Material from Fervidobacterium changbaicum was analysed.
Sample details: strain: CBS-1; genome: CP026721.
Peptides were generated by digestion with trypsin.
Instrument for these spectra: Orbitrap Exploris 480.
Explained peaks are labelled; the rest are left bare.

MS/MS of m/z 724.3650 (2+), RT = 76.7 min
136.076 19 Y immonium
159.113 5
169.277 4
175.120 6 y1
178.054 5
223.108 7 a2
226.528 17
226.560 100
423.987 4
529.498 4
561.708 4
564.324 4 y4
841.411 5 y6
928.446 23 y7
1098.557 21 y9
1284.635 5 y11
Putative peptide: YSVGLSNYFIER
Reliability: 0.99
PTMs: none
Chemical formula: C67H98N16O20
Precursor mass error: +0.8 ppm
Share of listed intensity explained: 39%
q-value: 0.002
Cleavage: one end was not made by the enzyme
Residues whose order the peaks leave open: S2-V3, G4-L5, N7-Y8, F9-E11